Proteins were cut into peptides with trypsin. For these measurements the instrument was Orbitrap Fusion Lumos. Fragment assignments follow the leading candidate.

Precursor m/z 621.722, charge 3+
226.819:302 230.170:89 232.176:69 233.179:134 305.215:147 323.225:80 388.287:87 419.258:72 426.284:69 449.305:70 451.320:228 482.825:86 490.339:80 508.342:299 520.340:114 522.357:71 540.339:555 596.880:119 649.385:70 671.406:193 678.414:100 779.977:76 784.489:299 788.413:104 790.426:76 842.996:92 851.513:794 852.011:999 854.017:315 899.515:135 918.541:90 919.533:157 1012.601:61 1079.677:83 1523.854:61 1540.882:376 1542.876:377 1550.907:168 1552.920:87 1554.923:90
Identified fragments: 451.32: y1 +K(tmtpro); 508.34: y2 +G; 671.41: y3 +Y; 784.49: y4 +L; 899.52: y5 +D; 1012.60: y6 +L; 419.26: b1 +(tmtpro)-N; 426.28: b2²⁺ +K(tmtpro); 482.83: b3²⁺ +L; 1079.68: b4 +D; 540.34: b4²⁺; 596.88: b5²⁺ +L; 678.41: b6²⁺ +Y; 305.22: cleaved tag
Peptide: (tmtpro)-NK(tmtpro)LDLYGK(tmtpro) (50%); alternatively (tmtpro)-NK(tmtpro)LDIYGK(tmtpro) (50%)
The sequence fits with Ile and with Leu.
Observed mass: 1862.144 Da